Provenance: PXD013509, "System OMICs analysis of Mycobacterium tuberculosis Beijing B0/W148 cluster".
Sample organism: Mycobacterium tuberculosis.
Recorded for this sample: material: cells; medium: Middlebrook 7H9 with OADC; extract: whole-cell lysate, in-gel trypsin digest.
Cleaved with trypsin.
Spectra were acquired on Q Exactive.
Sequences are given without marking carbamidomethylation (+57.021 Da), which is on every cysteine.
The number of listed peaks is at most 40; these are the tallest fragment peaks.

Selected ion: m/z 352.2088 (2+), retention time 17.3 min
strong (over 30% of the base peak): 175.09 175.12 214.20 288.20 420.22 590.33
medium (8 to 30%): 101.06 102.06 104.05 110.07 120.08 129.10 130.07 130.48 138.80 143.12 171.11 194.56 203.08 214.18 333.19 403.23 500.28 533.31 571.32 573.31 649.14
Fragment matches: a2+ 143.12, b2+ 171.11, y1+ 175.12, y3+ 333.19, y4+ 420.22, y5+ 533.31, y6-NH3+ 573.31, y6+ 590.33
Leading candidate: LGLSGTR
Confidence: firm
Mods: none | Precursor mass error: +0.9 ppm | Cleavages seen: 5 of 6 | Protein: Deoxyribose-phosphate aldolase (deoC, P9WP03) | Protein positions: 211-217 | Taxon: Mycobacterium tuberculosis | Neutral mass: 702.403 Da